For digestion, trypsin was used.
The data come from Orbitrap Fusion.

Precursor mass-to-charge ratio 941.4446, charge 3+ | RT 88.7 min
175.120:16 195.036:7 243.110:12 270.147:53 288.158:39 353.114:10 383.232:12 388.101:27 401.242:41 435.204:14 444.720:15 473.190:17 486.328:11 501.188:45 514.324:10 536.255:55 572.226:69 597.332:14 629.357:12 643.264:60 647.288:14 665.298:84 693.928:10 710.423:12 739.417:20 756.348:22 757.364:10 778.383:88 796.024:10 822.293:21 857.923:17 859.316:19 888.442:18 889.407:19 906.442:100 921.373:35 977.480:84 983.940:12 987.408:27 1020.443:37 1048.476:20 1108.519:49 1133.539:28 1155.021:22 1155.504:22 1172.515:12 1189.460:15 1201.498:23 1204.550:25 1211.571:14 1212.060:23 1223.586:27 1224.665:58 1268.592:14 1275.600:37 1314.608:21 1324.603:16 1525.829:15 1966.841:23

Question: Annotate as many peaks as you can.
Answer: y1 +R 175.12; y3 +C[Carboxymethyl]V 435.20; y4 +T 536.26; y5 +E 665.30; y6 +L 778.38; y7 +Q 906.44; y8 +A 977.48; y9 +M 1108.52; y11 +TD 1324.60; y16 1966.84; y19(2+) +DVK 1155.02; y20(2+) +L 1211.57; b3 +SSI 288.16; b4 +L 401.24; b5 +L 514.32; b6 +D 629.36; b15(2+) 857.92; y5-18 647.29; y7-18 888.44; y7-17 889.41; y7-18(2+) 444.72; b3-18 270.15; b4-18 383.23; b7-18 710.42

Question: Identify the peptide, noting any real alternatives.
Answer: SSILLDVKPWDDETDMAQLETC[Carboxymethyl]VR
Probability correct: 99%

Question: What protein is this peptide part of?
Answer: Elongation factor 1-delta (Eef1d, P57776), residues 196 to 219.

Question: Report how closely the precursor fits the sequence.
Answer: The expected m/z is 941.4456, making the error -1.1 ppm.

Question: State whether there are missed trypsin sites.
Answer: Missed sites: 0.

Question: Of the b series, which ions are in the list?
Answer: b3, b4, b5, b6 and b15.